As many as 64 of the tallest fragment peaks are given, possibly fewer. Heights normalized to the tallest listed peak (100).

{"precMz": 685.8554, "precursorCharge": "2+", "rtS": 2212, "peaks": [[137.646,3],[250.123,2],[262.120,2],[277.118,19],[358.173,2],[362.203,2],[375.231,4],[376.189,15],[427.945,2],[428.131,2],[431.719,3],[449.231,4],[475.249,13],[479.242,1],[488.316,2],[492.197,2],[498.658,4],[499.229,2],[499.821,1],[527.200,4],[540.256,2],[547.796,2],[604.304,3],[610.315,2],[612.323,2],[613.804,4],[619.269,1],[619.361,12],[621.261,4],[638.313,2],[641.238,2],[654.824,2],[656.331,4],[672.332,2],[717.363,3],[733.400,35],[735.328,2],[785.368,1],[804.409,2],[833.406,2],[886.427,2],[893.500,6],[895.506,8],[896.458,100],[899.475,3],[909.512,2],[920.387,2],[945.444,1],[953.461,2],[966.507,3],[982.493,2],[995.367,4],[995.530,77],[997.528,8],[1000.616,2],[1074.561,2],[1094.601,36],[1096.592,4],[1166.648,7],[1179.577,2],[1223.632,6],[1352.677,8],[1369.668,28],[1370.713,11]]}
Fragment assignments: 277.118: b2 | 358.173: b3-H2O | 362.203: internal VVY | 375.231: y3 | 376.189: b3 | 475.249: b4 | 488.316: y4 | 547.796: y9(2+) | 612.323: y10(2+) | 619.361: y5 | 638.313: b5 | 733.400: y6 | 735.328: b6-NH3 | 896.458: y7 | 995.530: y8 | 1094.601: y9 | 1179.577: b10-NH3 | 1223.632: y10 | 1370.713: precursor
Proposed peptides:
* FEVVYNMLSIR, 99%
Modified residues: none; Elemental formula: C63H99N15O17S; Precursor error: -7.4 ppm; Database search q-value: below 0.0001; Protein: NADH:ubiquinone oxidoreductase 30kDa subunit domain-containing protein (PDIGIT_LOCUS3406, A0A9W4XRR6); Position in protein: 144-154; Species: Periconia digitata; Stretches of unproven order: S9-R11

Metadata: The sample was obtained from Periconia digitata. Sample details: strain: Y3 (CNCM I-4278); material: mycelium. The sample was digested using trypsin. Acquisition was done on timsTOF Pro.